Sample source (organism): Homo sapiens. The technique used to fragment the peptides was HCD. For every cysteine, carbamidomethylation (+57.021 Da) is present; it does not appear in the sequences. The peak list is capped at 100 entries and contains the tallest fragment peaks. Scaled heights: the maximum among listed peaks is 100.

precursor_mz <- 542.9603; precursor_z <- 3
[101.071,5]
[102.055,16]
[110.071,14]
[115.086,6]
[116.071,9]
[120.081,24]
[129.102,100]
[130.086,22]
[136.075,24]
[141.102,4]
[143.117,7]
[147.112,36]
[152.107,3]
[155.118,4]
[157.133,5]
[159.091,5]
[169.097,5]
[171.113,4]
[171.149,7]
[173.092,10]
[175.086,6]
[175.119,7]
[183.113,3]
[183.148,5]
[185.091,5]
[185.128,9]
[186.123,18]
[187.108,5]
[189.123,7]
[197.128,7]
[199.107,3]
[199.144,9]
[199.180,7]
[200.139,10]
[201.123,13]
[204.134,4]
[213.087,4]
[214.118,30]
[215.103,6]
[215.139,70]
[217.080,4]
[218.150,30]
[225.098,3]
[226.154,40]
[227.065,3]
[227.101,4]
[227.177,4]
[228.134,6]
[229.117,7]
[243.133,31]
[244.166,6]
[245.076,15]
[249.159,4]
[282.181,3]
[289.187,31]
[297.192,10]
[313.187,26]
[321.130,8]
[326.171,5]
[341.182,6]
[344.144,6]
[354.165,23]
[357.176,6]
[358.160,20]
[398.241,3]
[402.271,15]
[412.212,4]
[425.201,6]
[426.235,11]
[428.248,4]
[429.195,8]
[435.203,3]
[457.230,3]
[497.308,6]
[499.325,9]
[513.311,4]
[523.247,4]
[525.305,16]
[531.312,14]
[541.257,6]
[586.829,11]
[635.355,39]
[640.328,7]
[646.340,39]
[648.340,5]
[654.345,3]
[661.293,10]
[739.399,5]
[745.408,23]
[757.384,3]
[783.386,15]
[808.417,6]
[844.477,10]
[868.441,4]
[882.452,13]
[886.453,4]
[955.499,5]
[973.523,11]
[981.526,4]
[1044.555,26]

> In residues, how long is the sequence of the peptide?
15 residues long.

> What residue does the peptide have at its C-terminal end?
Lysine, K.

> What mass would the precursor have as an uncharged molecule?
1625.859 Da [(m/z − 1.00728) × 3].

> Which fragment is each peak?
* 147.112 = y1
* 218.150 = y2
* 289.187 = y3
* 402.271 = y4
* 531.312 = y5
* 646.340 = y6
* 745.408 = y7
* 844.477 = y8
* 973.523 = y9
* 1044.555 = y10
* 586.829 = y11²⁺
* 635.355 = y12²⁺
* 757.384 = y14²⁺
* 243.133 = b2
* 358.160 = b3
* 654.345 = b6
* 783.386 = b7
* 882.452 = b8
* 981.526 = b9
* 129.102 = y1-H2O
* 130.086 = y1-NH3
* 200.139 = y2-H2O
* 201.123 = y2-NH3
* 215.139 = a2
* 157.133 = int(IA-CO)
* 171.149 = int(VV-CO)
* 185.091 = int(DP-CO)
* 185.128 = int(IA)
* 187.108 = int(VD-CO)
* 199.144 = int(VV)
* 213.087 = int(DP)
* 215.103 = int(VD)
* 217.080 = int(ED-CO)
* 226.154 = int(PK)
* 227.065 = int(ED-H2O)
* 229.117 = int(EV)
* 245.076 = int(ED)
* 297.192 = int(PKA)
* 341.182 = int(DPK)
* 344.144 = int(VDE)
* 426.235 = int(PKAE)
* 428.248 = int(KAEV)
* 429.195 = int(DEIA)
* 457.230 = int(VDEI)
* 525.305 = int(PKAEV)
* 102.055 = imm. E

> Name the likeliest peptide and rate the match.
1. LEDPKAEVVDEIAAK - 0.99